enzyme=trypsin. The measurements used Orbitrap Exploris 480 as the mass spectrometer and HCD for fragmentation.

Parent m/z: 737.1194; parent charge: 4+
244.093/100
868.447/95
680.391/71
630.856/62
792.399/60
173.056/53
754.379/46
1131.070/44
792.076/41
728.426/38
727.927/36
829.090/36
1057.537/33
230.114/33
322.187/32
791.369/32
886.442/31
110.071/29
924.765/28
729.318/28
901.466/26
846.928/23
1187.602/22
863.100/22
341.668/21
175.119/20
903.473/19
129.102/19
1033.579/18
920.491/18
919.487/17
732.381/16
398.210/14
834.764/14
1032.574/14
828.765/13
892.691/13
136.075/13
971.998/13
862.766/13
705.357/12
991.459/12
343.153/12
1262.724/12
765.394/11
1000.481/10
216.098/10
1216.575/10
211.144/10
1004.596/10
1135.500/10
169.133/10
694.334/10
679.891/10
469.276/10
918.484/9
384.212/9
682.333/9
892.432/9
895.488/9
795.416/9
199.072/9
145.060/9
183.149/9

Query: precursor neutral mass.
M = (m/z − 1.00728) × 4 = 2944.448 Da.

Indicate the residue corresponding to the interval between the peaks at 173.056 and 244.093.
Observed 71.037, residue mass 71.037, matched to alanine (A).

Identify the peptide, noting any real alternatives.
DGAVTQIFGNHLYIQGRVEDTYGVHR
Confidence: secure, 99%
Could also be: none close

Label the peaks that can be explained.
- 110.071: immonium H
- 136.075: immonium Y
- 145.060: a(2)
- 173.056: b(2)
- 175.119: y(1)
- 216.098: a(3)
- 230.114: internal TQ
- 244.093: b(3)
- 705.357: y(18)³⁺
- 732.381: y(6)
- 754.379: y(19)³⁺
- 765.394: b(14)²⁺
- 792.076: y(20)³⁺
- 834.764: y(21)³⁺
- 846.928: y(14)²⁺
- 868.447: y(22)³⁺
- 901.466: y(23)³⁺
- 903.473: y(15)²⁺
- 971.998: y(16)²⁺
- 1057.537: y(18)²⁺
- 1131.070: y(19)²⁺
- 1187.602: y(20)²⁺

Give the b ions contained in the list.
b2, b3 and b14.

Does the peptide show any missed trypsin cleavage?
1 left uncut: after R17.